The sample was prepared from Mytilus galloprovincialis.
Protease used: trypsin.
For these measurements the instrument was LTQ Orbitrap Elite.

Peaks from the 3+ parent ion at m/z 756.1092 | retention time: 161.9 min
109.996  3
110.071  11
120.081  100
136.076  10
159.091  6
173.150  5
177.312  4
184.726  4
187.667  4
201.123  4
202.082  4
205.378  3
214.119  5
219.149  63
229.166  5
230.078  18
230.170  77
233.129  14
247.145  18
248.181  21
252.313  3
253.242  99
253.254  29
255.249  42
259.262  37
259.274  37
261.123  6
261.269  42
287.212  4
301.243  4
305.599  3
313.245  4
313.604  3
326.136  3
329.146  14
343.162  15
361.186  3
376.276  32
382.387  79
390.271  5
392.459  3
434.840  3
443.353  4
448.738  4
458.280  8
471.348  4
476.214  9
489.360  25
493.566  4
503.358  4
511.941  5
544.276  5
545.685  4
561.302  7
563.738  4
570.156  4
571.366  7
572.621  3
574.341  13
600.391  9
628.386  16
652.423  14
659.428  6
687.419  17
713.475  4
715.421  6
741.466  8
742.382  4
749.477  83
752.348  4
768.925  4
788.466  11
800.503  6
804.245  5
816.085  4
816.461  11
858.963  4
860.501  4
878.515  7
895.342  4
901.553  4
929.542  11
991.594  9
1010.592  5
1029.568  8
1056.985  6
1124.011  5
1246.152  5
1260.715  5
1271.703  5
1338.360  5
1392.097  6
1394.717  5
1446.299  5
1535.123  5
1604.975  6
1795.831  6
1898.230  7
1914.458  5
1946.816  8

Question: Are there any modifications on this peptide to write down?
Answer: Yes. Present: a TMT 6/10/11-plex tag on K9 and a TMT 6/10/11-plex tag on K15.

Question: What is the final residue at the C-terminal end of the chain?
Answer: Lysine (K).

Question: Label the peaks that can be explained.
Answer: y1 at 376.276, y2 at 489.360, y3 at 652.423, y4 at 749.477, y5 at 878.515, y6 at 991.594, y13(2+) at 1010.592, b2 at 247.145, b3 at 361.186, b4 at 476.214, y2-H2O at 471.348, y5-H2O at 860.501, a2 at 219.149, internal-VND at 329.146, internal-NDL at 343.162, internal-TDK(tmt) at 574.341, internal-K(tmt)LE at 600.391, internal-DK(tmt)LE at 715.421, imm. F at 120.081, imm. Y at 136.076, whole tag at 230.170

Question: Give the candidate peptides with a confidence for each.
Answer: FVNDLLTDK(tmt)LEPYLK(tmt) - confident, 99%

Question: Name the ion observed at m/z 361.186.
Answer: Assignment for m/z 361.186: b3, i.e. the first 3 residues (FVN), charge 1+.

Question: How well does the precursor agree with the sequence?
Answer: Since the calculated m/z is 756.1081, the error works out to +1.4 ppm.

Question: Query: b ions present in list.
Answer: b2, b3 and b4.